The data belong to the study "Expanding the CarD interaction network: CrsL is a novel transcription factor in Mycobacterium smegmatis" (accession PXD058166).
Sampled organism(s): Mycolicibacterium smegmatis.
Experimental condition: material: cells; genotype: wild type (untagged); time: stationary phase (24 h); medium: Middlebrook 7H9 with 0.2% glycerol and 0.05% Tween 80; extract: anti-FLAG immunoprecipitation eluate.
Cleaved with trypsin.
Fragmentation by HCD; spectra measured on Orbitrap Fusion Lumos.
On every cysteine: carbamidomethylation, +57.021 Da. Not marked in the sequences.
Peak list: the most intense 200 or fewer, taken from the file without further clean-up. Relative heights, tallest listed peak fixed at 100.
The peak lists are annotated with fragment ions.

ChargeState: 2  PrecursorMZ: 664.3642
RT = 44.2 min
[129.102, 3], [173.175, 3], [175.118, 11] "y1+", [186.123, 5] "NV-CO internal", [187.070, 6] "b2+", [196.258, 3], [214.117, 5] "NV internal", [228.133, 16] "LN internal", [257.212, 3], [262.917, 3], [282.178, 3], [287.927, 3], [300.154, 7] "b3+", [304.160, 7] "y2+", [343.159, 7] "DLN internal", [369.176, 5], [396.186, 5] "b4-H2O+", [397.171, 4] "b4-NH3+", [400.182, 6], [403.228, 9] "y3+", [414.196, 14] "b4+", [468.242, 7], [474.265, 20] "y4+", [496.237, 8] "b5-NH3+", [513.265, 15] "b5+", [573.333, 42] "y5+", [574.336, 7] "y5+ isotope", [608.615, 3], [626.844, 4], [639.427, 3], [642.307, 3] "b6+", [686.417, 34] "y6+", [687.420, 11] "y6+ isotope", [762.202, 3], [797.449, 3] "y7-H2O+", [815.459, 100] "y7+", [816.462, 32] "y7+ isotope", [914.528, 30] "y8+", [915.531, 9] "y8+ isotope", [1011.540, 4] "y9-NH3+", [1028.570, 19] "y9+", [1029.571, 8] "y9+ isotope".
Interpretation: ADLNVEIVAVER
Est. probability: 99%
Other contenders: nothing close
Formula: C57H98N16O20; Error: -0.4 ppm; Intensity explained: 90%; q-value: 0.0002; Protein match: ATP synthase epsilon chain (atpC, A0R1Z9); Taxon: Mycolicibacterium smegmatis; Residues the ladder does not order: A1-D2